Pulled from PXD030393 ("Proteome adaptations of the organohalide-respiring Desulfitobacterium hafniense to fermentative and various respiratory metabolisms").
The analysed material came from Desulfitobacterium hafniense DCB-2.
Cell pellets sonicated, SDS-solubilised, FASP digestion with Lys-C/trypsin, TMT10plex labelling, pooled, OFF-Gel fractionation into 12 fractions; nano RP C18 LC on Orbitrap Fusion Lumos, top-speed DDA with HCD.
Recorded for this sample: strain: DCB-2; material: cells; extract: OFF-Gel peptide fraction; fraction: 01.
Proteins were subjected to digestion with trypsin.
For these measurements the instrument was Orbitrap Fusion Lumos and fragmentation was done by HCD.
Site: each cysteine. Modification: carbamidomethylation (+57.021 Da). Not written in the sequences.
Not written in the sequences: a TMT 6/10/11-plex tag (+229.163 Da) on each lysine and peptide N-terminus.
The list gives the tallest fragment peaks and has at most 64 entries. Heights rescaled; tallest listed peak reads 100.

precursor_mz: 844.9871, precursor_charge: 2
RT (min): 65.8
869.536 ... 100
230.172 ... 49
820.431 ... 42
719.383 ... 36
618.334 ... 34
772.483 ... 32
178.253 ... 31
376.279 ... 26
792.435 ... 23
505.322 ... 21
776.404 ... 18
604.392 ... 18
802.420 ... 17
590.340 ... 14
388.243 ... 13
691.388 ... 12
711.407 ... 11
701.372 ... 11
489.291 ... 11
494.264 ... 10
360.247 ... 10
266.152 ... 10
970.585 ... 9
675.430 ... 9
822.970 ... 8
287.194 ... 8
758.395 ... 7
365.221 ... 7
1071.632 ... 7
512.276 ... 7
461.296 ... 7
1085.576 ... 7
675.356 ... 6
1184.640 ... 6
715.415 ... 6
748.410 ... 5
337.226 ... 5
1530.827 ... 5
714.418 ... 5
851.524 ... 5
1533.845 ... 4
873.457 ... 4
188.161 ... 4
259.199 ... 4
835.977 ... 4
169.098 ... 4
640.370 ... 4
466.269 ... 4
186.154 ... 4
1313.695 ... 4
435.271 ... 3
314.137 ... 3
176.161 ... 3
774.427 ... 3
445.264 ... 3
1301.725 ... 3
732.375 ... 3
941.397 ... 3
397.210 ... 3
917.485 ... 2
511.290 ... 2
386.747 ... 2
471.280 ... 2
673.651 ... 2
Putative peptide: GTTETTPPAVEK
Probability correct: 99%
Bonds covered: 11 of 11 | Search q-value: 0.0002 | Protein match: DUF5671 domain-containing protein (Dhaf_3477, B8FQ34) | Residues: 100-111 | Organism: Desulfitobacterium hafniense | Observed mass: 1687.960 Da
Identified fragments: y6 869.536; cleaved tag 230.172; b6 820.431; b5 719.383; b4 618.334; y5 772.483; y1 376.279; a6 792.435; y2 505.322; y3 604.392; b6-H2O 802.420; a4 590.340; b2 388.243; a5 691.388; b5-H2O 701.372; b3 489.291; internal PPAVE 494.264; a2 360.247; internal PPA 266.152; y7 970.585; y4 675.430; b1 287.194; internal PPAV 365.221; y8 1071.632; a3 461.296; b9 1085.576; b10 1184.640; y6-H2O 851.524; a1 259.199; parent-H2O 2+ 835.977; internal PA 169.098; b11 1313.695; y6 2+ 435.271; y10 1301.725; internal TTPP 397.210; b7 917.485; b3-H2O 471.280